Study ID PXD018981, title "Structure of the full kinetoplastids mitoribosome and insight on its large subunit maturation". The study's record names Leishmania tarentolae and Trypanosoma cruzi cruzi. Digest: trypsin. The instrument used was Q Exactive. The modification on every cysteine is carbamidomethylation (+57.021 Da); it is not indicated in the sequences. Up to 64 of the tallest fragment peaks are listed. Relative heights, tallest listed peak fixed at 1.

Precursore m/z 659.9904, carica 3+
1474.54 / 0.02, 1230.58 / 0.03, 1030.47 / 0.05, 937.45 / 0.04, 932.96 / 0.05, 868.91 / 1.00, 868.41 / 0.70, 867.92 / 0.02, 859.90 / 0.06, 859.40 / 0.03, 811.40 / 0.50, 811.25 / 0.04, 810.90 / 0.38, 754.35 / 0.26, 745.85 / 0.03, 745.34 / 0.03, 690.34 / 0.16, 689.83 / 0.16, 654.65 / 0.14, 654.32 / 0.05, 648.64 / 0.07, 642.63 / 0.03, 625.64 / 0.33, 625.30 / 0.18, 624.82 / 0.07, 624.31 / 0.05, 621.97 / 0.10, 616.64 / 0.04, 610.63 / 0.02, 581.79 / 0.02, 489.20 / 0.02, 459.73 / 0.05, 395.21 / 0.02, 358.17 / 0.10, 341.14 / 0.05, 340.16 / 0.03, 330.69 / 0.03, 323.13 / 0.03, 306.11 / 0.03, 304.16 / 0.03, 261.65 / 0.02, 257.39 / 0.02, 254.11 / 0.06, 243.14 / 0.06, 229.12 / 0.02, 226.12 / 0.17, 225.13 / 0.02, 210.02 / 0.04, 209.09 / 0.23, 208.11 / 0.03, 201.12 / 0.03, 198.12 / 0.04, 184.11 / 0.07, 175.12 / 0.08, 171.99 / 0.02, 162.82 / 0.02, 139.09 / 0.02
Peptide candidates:
1. NKDIEMSIEEESLRER, probability 99%
Precursor mass error: +1.0 ppm
Explained intensity: 73%
Bond coverage: 11 of 15
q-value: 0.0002
Neutral mass: 1976.949 Da
Stretches of unproven order: S7-E9, S12-R14
Fragment annotation:
  175.12 y1
  201.12 internal SI
  225.13 b2-18
  226.12 b2-17
  229.12 internal DI
  243.14 b2
  304.16 y2
  330.69 y5^2
  340.16 b3-18
  341.14 b3-17
  358.17 b3
  395.21 y6^2
  459.73 y7^2
  489.20 internal DIEM
  621.97 y15^3
  624.31 y10^2
  624.82 y10^2 iso1
  654.32 p-17^3
  689.83 y11^2
  690.34 y11^2 iso1
  745.34 y12-18^2
  745.85 y12-18^2 iso1
  754.35 y12^2
  810.90 y13^2
  811.40 y13^2 iso1
  859.40 y14-18^2
  859.90 y14-17^2
  868.41 y14^2
  868.91 y14^2 iso1
  1030.47 y8-17
  1230.58 y10-17